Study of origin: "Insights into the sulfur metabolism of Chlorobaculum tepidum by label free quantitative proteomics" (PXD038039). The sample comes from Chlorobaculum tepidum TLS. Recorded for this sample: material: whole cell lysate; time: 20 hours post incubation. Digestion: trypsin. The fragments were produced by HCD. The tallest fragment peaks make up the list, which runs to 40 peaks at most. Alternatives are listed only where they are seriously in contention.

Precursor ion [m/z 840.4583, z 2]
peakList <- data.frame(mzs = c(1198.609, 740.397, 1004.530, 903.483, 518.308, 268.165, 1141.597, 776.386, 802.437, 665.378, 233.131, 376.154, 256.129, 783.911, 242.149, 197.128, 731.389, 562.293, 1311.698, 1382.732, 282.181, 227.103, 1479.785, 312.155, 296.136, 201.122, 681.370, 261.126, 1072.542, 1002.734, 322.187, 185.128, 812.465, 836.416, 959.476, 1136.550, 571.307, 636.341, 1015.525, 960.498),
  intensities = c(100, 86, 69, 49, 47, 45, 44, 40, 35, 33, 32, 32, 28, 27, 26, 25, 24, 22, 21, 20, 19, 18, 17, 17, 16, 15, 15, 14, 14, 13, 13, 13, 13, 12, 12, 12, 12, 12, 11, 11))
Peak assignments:
| m/z | ion |
|---|---|
| 322.187 | y2 +FR |
| 518.308 | y4 +PV |
| 665.378 | y5 +F |
| 802.437 | y6 +H |
| 903.483 | y7 +T |
| 1004.530 | y8 +T |
| 1141.597 | y9 +H |
| 1198.609 | y10 +G |
| 1311.698 | y11 +L |
| 1382.732 | y12 +A |
| 1479.785 | y13 +P |
| 740.397 | y13^2+ |
| 783.911 | y14^2+ +S |
| 201.122 | b2 +IS |
| 1015.525 | b10 |
| 562.293 | y9-H2O^2+ |
| 731.389 | y13-H2O^2+ |
| 185.128 | int AL |
| 197.128 | int PV |
| 242.149 | int ALG |
| 256.129 | int SPA |
| 282.181 | int PAL |
| 296.136 | int GHT |
Sequence: ISPALGHTTHFPVFR 99%
Mods: none | Calculated monoisotopic mass: 1678.8944 Da | Intensity explained: 70% | Protein match: L-cysteine S-thiosulfotransferase subunit SoxA (soxA, Q8KDM7) | Protein positions: 217-231 | Precursor neutral mass: 1678.902 Da | Specificity: one end was not made by the enzyme | Residues whose order the peaks leave open: P12-V13, F14-R15